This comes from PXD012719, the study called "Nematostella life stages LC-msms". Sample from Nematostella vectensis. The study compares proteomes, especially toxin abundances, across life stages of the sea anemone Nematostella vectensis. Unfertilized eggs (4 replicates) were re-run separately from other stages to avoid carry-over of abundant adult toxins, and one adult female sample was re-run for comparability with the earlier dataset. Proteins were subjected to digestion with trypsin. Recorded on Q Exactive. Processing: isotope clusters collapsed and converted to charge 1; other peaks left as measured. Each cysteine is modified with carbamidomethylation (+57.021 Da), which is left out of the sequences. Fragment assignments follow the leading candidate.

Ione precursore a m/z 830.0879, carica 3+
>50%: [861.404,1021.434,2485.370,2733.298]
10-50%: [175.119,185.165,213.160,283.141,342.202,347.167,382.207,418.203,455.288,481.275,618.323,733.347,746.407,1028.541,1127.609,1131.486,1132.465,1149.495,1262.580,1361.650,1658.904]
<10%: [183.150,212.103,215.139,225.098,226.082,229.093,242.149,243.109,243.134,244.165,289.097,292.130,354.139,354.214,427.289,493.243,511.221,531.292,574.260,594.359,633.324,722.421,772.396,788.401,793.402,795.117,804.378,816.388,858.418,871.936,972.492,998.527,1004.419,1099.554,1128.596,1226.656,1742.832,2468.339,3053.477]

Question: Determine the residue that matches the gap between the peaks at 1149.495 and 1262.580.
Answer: The gap is 113.085, which matches leucine or isoleucine (L/I), residue mass 113.084.

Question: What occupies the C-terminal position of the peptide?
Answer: Arginine, i.e. R.

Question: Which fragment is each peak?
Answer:
* 175.119 = y1
* 347.167 = y3
* 418.203 = y4
* 531.292 = y5
* 618.323 = y6
* 733.347 = y7
* 804.378 = y8
* 861.404 = y9
* 1021.434 = y10
* 511.221 = y10(2+)
* 1149.495 = y11
* 1262.580 = y12
* 1361.650 = y13
* 1742.832 = y17
* 871.936 = y17(2+)
* 213.160 = b2
* 342.202 = b3
* 455.288 = b4
* 746.407 = b6
* 1028.541 = b9
* 1127.609 = b10
* 1004.419 = y10-NH3
* 1131.486 = y11-H2O
* 1132.465 = y11-NH3
* 185.165 = a2
* 427.289 = a4
* 212.103 = internal PN
* 215.139 = internal IE-CO
* 242.149 = internal LQ
* 243.134 = internal IE
* 283.141 = internal PNA
* 289.097 = internal QC
* 292.130 = internal YQ
* 382.207 = internal PNAV
* 481.275 = internal PNAVV
* 594.359 = internal PNAVVL

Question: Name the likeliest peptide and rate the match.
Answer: {"VIEIYQPNAVVLQCGADSLAGDR": "99%"}

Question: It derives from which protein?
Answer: histone deacetylase (NEMVEDRAFT_v1g79092, A7RFA3), residues 249 to 271.

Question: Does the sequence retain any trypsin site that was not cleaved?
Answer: No missed cleavages.